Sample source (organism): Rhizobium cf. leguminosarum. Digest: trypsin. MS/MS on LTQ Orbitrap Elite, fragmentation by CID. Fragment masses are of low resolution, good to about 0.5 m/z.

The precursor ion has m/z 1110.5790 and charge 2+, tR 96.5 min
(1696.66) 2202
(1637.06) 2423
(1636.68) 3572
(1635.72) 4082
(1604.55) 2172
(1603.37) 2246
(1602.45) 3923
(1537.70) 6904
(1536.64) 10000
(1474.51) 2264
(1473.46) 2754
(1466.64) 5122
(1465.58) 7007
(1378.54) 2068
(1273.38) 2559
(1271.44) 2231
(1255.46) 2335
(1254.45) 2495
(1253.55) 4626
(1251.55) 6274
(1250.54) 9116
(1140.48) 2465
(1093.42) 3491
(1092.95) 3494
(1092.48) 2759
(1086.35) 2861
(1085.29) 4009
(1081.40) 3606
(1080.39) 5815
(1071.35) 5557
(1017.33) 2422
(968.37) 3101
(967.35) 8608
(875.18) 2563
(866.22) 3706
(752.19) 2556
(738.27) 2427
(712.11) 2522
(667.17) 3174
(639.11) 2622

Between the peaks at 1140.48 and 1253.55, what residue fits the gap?
Taking the difference yields 113.07, in agreement with leucine or isoleucine (L/I), residue mass 113.08.

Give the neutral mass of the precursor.
M = (m/z − 1.00728) × 2 = 2219.143 Da.

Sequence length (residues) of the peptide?
Length: 22 residues.

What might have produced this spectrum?
GNATAGLVASQGLLTNLDDYVK
Confidence: high

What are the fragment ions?
639.11 -> y5, 752.19 -> y6 +L, 866.22 -> y7 +N, 967.35 -> y8 +T, 1080.39 -> y9 +L, 1250.54 -> y11 +GL, 1378.54 -> y12 +Q, 1465.58 -> y13 +S, 1536.64 -> y14 +A, 1635.72 -> y15 +V, 875.18 -> y16^2 +L, 1140.48 -> b13, 1253.55 -> b14 +L, 1696.66 -> b18, 667.17 -> b8-17, 738.27 -> b9-17, 968.37 -> y8 M+1, 1081.40 -> y9 M+1, 1251.55 -> y11 M+1, 1254.45 -> b14 M+1, 1466.64 -> y13 M+1, 1537.70 -> y14 M+1, 1636.68 -> y15 M+1

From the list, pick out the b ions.
b13, b14 and b18.

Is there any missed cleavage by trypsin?
Zero missed sites.

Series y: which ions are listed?
y5, y6, y7, y8, y9, y11, y12, y13, y14, y15 and y16.